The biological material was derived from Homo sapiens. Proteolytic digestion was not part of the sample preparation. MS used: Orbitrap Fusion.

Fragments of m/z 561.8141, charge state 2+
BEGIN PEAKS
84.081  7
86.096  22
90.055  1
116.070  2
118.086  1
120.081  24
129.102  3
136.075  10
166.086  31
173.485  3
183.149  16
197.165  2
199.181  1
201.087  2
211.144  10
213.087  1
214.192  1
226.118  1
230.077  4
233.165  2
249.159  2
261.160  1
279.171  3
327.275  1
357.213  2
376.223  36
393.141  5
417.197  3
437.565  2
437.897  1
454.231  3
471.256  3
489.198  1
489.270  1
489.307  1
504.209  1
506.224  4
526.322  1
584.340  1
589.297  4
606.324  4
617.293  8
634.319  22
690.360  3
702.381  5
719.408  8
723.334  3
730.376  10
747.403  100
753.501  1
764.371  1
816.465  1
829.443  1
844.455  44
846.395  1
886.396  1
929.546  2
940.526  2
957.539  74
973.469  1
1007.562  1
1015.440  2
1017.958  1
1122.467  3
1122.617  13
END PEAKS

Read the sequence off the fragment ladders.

Precursor m/z = 561.8141, charge = 2+, neutral mass = 1121.614 Da.

Stepping through the y ions from the C-terminus, beginning from water plus a proton (19.018):
y1 166.086: +147.068 = F
y2 279.171: +113.085 = L/I
y3 376.223: +97.052 = P
y4 489.307: +113.084 = L/I
Delta mass, final y ion to intact peptide (MH+): 633.31 = an open gap

The b-ion series, read from the N-terminus, with a start of 1.007 (one proton):
b(n) 357.213: +356.206 = an open gap
b(n) 471.256: +114.043 = N
b(n) 634.319: +163.063 = Y
b(n) 747.403: +113.084 = L/I
b(n) 844.455: +97.052 = P
b(n) 957.539: +113.084 = L/I
From the last b ion up to MH+ less water: 147.07 = F

So far the sequence reads [356.206]NYLPLF, with masses in place of the unread parts. L is written for L/I.

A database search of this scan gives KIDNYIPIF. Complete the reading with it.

The gap of 356.206 is KID, calculated 356.206.
The whole peptide comes to 1121.612 Da, against 1121.614 measured.

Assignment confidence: 99%
Fragment assignments:
- imm K-NH3, 84.081
- imm L/I, 86.096
- imm F, 120.081
- imm Y, 136.075
- y1, 166.086
- internal IP-CO, 183.149
- internal IP, 211.144
- a2, 214.192
- internal DN, 230.077
- y2-H2O, 261.160
- y2, 279.171
- b3, 357.213
- y3, 376.223
- internal DNY, 393.141
- b4-NH3, 454.231
- b4, 471.256
- y4, 489.307
- internal IDNY, 506.224
- a5, 606.324
- b5-NH3, 617.293
- b5, 634.319
- a6, 719.408
- b6-NH3, 730.376
- b6, 747.403
- a7, 816.465
- b7, 844.455
- a8, 929.546
- b8, 957.539
- parent, 1122.617